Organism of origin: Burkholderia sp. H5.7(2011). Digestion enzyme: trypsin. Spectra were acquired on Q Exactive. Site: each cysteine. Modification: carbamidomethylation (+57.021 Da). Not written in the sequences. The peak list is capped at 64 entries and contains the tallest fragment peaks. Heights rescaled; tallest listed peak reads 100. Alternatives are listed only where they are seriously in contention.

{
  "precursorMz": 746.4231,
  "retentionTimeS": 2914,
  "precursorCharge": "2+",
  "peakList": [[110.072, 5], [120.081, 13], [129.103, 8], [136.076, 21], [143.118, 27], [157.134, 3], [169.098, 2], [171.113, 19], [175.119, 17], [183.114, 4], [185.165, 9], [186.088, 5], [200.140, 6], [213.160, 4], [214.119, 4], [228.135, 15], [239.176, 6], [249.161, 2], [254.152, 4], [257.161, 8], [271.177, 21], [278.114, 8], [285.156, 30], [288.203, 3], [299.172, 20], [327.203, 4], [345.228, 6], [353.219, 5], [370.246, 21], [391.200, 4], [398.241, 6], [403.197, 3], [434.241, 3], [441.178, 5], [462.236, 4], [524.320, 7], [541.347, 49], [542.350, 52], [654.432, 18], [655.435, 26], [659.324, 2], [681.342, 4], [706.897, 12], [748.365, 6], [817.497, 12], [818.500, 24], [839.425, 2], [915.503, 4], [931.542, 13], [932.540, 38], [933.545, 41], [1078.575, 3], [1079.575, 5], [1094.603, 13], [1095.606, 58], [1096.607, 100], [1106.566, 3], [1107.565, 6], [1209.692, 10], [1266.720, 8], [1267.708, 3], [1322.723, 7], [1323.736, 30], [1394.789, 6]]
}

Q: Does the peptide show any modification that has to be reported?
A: No modification to report.

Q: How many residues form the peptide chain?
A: 14 residues long.

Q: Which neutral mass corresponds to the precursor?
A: 1490.832 Da; that is (m/z − 1.00728) times 2.

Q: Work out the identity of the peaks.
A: 175.119: y1 +R, 288.203: y2 +L, 345.228: y3 +G, 541.347: y5 +PV, 654.432: y6 +L, 817.497: y7 +Y, 931.542: y8 +N, 1094.603: y9 +Y, 171.113: b2 +VA, 228.135: b3 +G, 285.156: b4 +G, 398.241: b5 +I, 271.177: y2-NH3, 524.320: y5-NH3, 143.118: a2, 200.140: a3, 257.161: a4, 370.246: a5, 186.088: AGG internal, 254.152: PVG internal, 299.172: AGGI internal, 391.200: IYN internal, 441.178: YNY internal, 136.076: immonium Y

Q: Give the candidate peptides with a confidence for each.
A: {"VAGGIYNYLPVGLR": "firm"}

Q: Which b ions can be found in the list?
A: b2, b3, b4 and b5.

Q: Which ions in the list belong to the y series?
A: y1, y2, y3, y5, y6, y7, y8 and y9.